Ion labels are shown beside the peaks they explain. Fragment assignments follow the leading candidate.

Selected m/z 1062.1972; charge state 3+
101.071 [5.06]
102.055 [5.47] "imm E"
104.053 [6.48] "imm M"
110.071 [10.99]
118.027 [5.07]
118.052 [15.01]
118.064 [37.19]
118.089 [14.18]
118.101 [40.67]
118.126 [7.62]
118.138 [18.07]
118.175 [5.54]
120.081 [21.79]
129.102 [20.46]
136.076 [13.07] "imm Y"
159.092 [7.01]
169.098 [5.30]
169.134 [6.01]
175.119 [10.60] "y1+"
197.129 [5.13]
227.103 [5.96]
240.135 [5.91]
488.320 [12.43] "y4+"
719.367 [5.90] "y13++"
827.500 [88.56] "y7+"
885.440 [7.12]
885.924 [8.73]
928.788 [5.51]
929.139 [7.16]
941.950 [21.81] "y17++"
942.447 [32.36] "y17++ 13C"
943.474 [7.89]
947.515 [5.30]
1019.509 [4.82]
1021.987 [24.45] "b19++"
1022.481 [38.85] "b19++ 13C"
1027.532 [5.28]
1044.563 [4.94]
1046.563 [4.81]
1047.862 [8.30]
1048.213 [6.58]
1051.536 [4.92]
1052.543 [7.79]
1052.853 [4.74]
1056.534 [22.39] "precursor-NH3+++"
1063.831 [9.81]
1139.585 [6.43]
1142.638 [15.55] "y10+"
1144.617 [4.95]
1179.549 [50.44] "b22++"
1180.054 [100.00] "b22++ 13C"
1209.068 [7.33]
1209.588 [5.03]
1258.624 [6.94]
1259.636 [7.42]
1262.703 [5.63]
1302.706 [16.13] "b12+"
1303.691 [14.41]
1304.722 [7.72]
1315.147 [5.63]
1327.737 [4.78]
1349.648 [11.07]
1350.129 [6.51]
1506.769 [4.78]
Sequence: SLAERIVYAAIDMANEGTDSIDPLEVITR, carrying a sodium ion in place of a proton (+21.982 Da) at an undetermined site, probability 0.40

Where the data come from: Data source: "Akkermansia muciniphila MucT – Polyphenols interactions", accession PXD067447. The sample analysed here came from Akkermansia muciniphila ATCC BAA-835. Conditions of this sample: strain: MucT (ATCC BAA-835); material: cells; medium: basal medium; treatment: vehicle control; time: 21 h. Proteins were subjected to digestion with trypsin. Instrument: Orbitrap Exploris 480; fragmentation: HCD.